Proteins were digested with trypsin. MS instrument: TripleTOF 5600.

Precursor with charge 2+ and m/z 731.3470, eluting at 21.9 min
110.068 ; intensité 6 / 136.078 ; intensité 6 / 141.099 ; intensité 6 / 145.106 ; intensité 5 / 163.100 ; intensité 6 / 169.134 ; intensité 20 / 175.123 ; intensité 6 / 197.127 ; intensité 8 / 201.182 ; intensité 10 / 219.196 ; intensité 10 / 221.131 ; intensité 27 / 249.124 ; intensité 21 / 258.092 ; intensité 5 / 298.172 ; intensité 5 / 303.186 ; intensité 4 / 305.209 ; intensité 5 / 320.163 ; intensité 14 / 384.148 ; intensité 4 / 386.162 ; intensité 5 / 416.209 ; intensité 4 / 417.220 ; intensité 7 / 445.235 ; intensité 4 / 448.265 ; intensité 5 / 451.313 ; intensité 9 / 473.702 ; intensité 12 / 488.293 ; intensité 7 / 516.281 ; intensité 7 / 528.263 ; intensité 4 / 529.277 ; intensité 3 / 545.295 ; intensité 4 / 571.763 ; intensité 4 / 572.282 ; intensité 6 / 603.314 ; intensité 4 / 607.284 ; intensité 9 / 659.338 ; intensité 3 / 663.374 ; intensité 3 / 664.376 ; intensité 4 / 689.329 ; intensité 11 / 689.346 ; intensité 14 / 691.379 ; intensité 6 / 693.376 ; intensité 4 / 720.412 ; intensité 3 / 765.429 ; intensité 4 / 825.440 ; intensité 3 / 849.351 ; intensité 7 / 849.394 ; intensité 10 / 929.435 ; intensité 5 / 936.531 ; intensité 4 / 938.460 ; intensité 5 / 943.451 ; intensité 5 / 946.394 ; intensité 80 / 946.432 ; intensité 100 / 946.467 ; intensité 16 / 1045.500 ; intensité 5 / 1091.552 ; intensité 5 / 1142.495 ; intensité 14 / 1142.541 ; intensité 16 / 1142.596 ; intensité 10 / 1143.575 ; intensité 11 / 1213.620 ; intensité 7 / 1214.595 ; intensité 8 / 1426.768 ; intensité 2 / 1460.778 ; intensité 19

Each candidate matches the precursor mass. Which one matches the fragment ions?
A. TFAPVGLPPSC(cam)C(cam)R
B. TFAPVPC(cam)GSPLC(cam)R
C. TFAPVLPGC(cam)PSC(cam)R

TFAPVPC(cam)GSPLC(cam)R, choice B. Match counts for b and y ions: 8 for A, 10 for B and 8 for C.

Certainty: confident
Fragment ions:
y1	175.123
a2	221.131
b2	249.124
b3	320.163
b4	417.220
a5	488.293
b5	516.281
y4-NH3	528.263
y4	545.295
y11²⁺	607.284
y6	689.346
y8	946.432
y9	1045.500
y10	1142.541